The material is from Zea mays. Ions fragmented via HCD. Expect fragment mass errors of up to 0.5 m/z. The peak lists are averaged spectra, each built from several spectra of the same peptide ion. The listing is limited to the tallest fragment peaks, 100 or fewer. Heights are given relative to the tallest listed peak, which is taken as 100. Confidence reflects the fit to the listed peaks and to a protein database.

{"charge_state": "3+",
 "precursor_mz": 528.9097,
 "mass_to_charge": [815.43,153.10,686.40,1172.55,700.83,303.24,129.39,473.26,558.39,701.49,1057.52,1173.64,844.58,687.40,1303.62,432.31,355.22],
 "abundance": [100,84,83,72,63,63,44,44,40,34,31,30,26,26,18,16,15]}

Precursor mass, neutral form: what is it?
(m/z − 1.00728) × 3 = 1583.707 Da.

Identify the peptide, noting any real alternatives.
#1 AIPMDELEDMHQR (confidence 99%)

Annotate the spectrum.
303.24 → y2
686.40 → y5
687.40 → y5 iso1
700.83 → y11++
815.43 → y6
1057.52 → y8
1172.55 → y9
1173.64 → y9 iso1
1303.62 → y10